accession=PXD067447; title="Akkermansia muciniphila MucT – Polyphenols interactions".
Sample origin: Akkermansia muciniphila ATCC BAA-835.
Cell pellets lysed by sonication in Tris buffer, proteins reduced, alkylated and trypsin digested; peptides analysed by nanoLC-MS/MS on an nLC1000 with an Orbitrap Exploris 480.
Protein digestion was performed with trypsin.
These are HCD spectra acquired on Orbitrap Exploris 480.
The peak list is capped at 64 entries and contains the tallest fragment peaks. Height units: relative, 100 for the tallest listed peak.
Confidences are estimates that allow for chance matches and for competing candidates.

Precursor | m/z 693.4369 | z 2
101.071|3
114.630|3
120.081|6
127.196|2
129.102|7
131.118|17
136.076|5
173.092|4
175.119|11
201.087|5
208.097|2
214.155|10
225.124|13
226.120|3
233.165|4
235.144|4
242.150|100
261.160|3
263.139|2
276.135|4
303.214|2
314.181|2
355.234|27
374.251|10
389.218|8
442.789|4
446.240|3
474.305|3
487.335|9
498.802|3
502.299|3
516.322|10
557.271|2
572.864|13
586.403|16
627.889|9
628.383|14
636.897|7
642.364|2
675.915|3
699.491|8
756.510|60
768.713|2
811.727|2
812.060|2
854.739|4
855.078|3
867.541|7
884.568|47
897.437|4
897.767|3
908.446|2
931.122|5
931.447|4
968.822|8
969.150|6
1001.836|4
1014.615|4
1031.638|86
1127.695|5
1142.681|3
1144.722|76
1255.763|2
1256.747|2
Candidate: IQIFQGIVIAKR
Confidence: very strong, 99%
Elemental formula: C65H112N18O15; Precursor error: +2.7 ppm; Explained intensity: 81%; Bonds covered: 11 of 11; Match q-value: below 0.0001; Protein: Large ribosomal subunit protein bL19 (rplS, B2UM93); Protein positions: 39-50; Species: Akkermansia muciniphila; Residues whose order the peaks leave open: none
Fragment matches:
101.071|3 (Imm-Q)
114.630|3 (n/a)
120.081|6 (Imm-F)
127.196|2 (n/a)
129.102|7 (n/a)
131.118|17 (n/a)
136.076|5 (n/a)
173.092|4 (n/a)
175.119|11 (y_1)
201.087|5 (n/a)
208.097|2 (n/a)
214.155|10 (a_2)
225.124|13 (b_2-NH3)
226.120|3 (n/a)
233.165|4 (IF-CO internal)
235.144|4 (n/a)
242.150|100 (b_2)
261.160|3 (IF internal)
263.139|2 (n/a)
276.135|4 (FQ internal)
303.214|2 (y_2)
314.181|2 (n/a)
355.234|27 (b_3)
374.251|10 (y_3)
389.218|8 (QIF internal)
442.789|4 (y_8++)
446.240|3 (IFQG internal)
474.305|3 (a_4)
487.335|9 (y_4)
498.802|3 (n/a)
502.299|3 (b_4)
516.322|10 (y_9++)
557.271|2 (n/a)
572.864|13 (y_10++)
586.403|16 (y_5)
627.889|9 (n/a)
628.383|14 (y_11-NH3++)
636.897|7 (y_11++)
642.364|2 (n/a)
675.915|3 (n/a)
699.491|8 (y_6)
756.510|60 (y_7)
768.713|2 (n/a)
811.727|2 (n/a)
812.060|2 (n/a)
854.739|4 (n/a)
855.078|3 (n/a)
867.541|7 (y_8-NH3)
884.568|47 (y_8)
897.437|4 (n/a)
897.767|3 (n/a)
908.446|2 (n/a)
931.122|5 (n/a)
931.447|4 (n/a)
968.822|8 (n/a)
969.150|6 (n/a)
1001.836|4 (n/a)
1014.615|4 (y_9-NH3)
1031.638|86 (y_9)
1127.695|5 (y_10-NH3)
1142.681|3 (n/a)
1144.722|76 (y_10)
1255.763|2 (y_11-NH3)
1256.747|2 (n/a)